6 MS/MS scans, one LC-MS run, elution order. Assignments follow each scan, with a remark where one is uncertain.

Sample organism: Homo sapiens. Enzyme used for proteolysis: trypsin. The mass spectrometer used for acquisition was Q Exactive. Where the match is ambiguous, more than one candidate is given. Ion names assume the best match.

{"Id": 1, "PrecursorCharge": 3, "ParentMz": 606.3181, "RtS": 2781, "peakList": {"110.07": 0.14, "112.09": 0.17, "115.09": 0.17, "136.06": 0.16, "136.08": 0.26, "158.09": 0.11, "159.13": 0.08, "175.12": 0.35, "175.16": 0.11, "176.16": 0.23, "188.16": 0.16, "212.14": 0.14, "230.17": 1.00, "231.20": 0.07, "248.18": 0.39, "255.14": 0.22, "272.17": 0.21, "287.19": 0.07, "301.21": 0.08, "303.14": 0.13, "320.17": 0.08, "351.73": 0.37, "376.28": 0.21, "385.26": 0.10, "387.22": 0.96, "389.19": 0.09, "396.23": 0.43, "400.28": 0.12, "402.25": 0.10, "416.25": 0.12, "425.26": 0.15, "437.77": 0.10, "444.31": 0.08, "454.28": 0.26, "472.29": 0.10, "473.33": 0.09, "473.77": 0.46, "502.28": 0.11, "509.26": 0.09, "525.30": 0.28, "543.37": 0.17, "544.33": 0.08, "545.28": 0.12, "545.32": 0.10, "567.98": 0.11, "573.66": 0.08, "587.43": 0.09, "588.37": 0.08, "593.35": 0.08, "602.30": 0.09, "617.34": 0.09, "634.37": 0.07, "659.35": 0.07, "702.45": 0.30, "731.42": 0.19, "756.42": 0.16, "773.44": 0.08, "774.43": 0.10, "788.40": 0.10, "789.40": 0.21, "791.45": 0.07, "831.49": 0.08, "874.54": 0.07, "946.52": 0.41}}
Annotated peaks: [(175.12, "y1"), (272.17, "y2"), (385.26, "y3"), (472.29, "y4"), (587.43, "b1"), (702.45, "b2"), (351.73, "b2++"), (831.49, "b3"), (416.25, "b3++"), (946.52, "b4"), (473.77, "b4++"), (158.09, "y1-NH3"), (255.14, "y2-NH3"), (454.28, "y4-H2O"), (573.66, "prec-H3PO4+++"), (112.09, "immonium R-NH3"), (136.08, "immonium Y"), (230.17, "whole tag")]
Top candidate: [+229.1629]-K[+229.1629]DEN[+0.9840]Y[+79.9663]RSLPR [70%] or [+229.1629]-K[+229.1629]DENYRS[+79.9663]LPR selected as M+1 [10%] or other [20%]

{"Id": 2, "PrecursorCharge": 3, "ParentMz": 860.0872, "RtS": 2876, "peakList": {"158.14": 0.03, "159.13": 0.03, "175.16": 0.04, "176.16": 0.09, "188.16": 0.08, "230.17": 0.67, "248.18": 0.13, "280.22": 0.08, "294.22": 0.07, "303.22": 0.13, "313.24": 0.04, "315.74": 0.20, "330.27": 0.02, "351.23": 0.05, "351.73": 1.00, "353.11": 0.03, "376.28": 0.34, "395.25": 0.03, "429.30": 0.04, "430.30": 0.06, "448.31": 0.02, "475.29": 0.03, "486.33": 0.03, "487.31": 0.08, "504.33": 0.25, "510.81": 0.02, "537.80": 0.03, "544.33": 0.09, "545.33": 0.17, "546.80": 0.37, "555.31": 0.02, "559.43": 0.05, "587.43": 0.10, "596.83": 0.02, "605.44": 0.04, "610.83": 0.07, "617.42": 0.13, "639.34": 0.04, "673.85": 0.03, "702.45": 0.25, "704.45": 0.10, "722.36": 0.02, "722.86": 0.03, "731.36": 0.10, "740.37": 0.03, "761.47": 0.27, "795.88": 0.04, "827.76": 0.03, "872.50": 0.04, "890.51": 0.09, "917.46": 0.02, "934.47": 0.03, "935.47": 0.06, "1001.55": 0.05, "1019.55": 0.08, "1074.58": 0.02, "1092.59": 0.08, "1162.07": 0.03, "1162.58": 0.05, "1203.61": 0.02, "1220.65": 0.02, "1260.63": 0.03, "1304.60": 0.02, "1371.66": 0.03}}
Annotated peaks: [(376.28, "y1"), (504.33, "y2"), (617.42, "y3"), (704.45, "y4"), (761.47, "y5"), (890.51, "y6"), (1019.55, "y7"), (587.43, "b1"), (294.22, "b1++"), (702.45, "b2"), (351.73, "b2++"), (486.33, "y2-H2O"), (487.31, "y2-NH3"), (872.50, "y6-H2O"), (1001.55, "y7-H2O"), (1203.61, "y9-H2O"), (1260.63, "y10-H2O"), (1074.58, "b6-H3PO4"), (537.80, "b6-H3PO4++"), (673.85, "b9-H3PO4++"), (731.36, "b10-H3PO4++"), (795.88, "b11-H3PO4++"), (559.43, "a1"), (230.17, "whole tag")]
Top candidate: [+229.1629]-K[+229.1629]N[+0.9840]S[+79.9663]STDQGSDEEGSLQK[+229.1629] [90%]

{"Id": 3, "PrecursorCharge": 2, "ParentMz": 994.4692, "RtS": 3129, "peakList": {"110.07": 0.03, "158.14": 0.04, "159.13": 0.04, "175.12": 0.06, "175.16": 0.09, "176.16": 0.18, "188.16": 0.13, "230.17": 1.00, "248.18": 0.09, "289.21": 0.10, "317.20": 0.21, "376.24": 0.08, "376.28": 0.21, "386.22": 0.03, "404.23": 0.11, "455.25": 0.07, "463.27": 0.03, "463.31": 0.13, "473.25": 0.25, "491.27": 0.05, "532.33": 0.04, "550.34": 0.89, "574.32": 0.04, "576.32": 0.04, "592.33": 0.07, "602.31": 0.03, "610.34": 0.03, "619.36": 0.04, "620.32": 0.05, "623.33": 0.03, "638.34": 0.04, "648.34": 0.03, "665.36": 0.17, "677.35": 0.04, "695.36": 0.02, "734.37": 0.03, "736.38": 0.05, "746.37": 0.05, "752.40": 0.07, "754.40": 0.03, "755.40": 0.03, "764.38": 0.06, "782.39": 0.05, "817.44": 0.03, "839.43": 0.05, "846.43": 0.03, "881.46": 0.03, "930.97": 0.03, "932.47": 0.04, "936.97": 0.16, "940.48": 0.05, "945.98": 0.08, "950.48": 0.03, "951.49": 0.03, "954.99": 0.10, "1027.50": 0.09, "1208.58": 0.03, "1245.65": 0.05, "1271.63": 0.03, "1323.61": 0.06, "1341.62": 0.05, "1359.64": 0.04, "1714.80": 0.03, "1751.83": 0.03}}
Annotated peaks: [(376.28, "y1"), (463.31, "y2"), (550.34, "y3"), (665.36, "y4"), (752.40, "y5"), (839.43, "y6"), (940.48, "y7"), (317.20, "b1"), (404.23, "b2"), (491.27, "b3"), (638.34, "b4"), (695.36, "b5"), (782.39, "b6"), (881.46, "b7"), (532.33, "y3-H2O"), (648.34, "y4-NH3"), (386.22, "b2-H2O"), (473.25, "b3-H2O"), (620.32, "b4-H2O"), (677.35, "b5-H2O"), (764.38, "b6-H2O"), (950.48, "b8-H3PO4"), (289.21, "a1"), (376.24, "a2"), (463.27, "a3"), (610.34, "a4"), (754.40, "a6"), (230.17, "whole tag"), (951.49, "b8-H3PO4 iso1")]
Top candidate: [+229.1629]-SSSFGSVS[+79.9663]TSSN[+0.9840]SSK[+229.1629] [90%]

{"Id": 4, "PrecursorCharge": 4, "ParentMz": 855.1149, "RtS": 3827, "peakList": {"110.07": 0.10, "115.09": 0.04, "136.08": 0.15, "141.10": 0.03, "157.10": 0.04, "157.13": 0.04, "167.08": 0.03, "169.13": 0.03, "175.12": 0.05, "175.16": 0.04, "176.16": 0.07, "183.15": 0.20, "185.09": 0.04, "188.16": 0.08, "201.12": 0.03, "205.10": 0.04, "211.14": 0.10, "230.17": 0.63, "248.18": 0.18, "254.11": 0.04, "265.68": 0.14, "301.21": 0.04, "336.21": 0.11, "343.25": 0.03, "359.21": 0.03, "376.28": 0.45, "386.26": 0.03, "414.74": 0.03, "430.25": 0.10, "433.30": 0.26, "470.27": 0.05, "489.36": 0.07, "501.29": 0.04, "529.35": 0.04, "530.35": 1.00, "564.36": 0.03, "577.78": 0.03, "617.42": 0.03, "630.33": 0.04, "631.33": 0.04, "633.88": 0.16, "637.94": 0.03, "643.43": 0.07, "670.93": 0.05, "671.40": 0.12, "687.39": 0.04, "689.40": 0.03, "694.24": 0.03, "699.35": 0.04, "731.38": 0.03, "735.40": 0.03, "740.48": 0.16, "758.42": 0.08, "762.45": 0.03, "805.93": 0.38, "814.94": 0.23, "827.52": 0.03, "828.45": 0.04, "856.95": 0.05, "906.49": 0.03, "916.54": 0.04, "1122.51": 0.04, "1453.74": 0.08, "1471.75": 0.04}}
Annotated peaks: [(376.28, "y1"), (433.30, "y2"), (530.35, "y3"), (265.68, "y3++"), (643.43, "y4"), (740.48, "y5"), (827.52, "y6"), (671.40, "b4"), (336.21, "b4++"), (157.10, "int SP-CO"), (167.08, "int SP-H2O"), (183.15, "int PL-CO"), (185.09, "int SP"), (211.14, "int PL"), (110.07, "immonium H"), (136.08, "immonium Y"), (230.17, "whole tag")]
Top candidate: [+229.1629]-GRLDSSEM[+15.9949]DHSENEDY[+79.9663]TMS[+79.9663]SPLPGK[+229.1629] selected as M+1 [15%] or [+229.1629]-GRLDSSEM[+15.9949]DHSENEDYT[+79.9663]MS[+79.9663]SPLPGK[+229.1629] selected as M+1 [10%] or [+229.1629]-GRLDSSEM[+15.9949]DHSENEDY[+79.9663]T[+79.9663]MSSPLPGK[+229.1629] selected as M+1 [5%] or [+229.1629]-GRLDSSEM[+15.9949]DHS[+79.9663]ENEDYTMS[+79.9663]SPLPGK[+229.1629] selected as M+1 [5%] or other [65%]

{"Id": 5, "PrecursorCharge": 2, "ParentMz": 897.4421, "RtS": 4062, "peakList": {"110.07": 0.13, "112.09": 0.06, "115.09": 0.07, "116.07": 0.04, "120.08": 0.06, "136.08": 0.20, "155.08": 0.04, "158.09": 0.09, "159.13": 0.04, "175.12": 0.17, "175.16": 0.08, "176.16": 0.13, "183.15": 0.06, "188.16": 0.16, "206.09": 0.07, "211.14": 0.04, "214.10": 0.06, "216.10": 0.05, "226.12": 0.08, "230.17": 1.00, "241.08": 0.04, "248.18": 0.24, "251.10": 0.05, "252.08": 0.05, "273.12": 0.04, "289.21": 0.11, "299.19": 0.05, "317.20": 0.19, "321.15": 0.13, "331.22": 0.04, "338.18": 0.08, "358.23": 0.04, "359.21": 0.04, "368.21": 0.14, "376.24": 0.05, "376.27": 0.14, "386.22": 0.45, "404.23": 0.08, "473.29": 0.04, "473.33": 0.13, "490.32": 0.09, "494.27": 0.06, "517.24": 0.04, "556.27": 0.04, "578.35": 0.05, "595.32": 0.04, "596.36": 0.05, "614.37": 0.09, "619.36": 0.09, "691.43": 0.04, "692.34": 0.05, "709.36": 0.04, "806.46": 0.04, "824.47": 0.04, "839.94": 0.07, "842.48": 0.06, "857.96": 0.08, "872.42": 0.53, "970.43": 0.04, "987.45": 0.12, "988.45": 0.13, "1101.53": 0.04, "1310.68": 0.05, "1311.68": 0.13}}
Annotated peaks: [(175.12, "y1"), (338.18, "y2"), (494.27, "y4"), (595.32, "y5"), (709.36, "y6"), (872.42, "y7"), (987.45, "y8"), (1310.68, "y11"), (317.20, "b1"), (158.09, "y1-NH3"), (321.15, "y2-NH3"), (692.34, "y6-NH3"), (970.43, "y8-NH3"), (386.22, "b2-H3PO4"), (596.36, "b4-H3PO4"), (824.47, "b6-H3PO4"), (289.21, "a1"), (273.12, "int NTG"), (112.09, "immonium R-NH3"), (136.08, "immonium Y"), (230.17, "whole tag"), (988.45, "y8 iso1")]
Top candidate: [+229.1629]-SS[+79.9663]PLLN[+0.9840]YNTGVYR [90%]

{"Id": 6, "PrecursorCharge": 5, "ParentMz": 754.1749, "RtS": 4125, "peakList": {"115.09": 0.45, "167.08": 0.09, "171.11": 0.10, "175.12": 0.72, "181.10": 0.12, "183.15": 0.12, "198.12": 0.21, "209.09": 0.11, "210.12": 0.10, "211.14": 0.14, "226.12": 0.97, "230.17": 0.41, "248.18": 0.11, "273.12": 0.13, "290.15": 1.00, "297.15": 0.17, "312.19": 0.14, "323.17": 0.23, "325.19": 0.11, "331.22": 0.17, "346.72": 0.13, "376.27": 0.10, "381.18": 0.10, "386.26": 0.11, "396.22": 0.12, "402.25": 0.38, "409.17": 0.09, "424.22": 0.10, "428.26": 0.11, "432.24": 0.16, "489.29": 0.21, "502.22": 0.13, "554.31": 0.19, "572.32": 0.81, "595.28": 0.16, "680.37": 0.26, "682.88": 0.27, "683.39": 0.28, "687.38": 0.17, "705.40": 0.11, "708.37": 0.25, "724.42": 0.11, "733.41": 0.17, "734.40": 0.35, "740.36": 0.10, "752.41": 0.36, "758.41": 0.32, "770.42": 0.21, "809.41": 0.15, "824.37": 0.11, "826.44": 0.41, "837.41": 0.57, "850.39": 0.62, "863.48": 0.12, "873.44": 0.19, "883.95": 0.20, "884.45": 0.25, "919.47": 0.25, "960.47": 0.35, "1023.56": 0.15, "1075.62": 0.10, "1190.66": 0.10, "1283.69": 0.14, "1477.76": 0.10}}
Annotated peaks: [(175.12, "y1"), (290.15, "y2"), (502.22, "y4"), (682.88, "y12++"), (733.41, "y13++"), (826.44, "y15++"), (883.95, "y16++"), (919.47, "y17++"), (331.22, "b1"), (402.25, "b2"), (489.29, "b3"), (273.12, "y2-NH3"), (740.36, "y6-NH3"), (1023.56, "y9-NH3"), (572.32, "b4-H2O"), (770.42, "b6-H2O"), (297.15, "int PQA"), (323.17, "int PPQ"), (325.19, "int PQV"), (396.22, "int PQVA"), (424.22, "int TPPQ"), (230.17, "whole tag"), (683.39, "y12++ iso1"), (884.45, "y16++ iso1")]
Top candidate: [+229.1629]-TASTPTPPQT[+79.9663]GGGLEPQAN[+0.9840]GETPQVAVIVRPDDR [50%] or [+229.1629]-TAST[+79.9663]PTPPQTGGGLEPQANGETPQVAVIVRPDDR selected as M+1 [35%] or other [15%]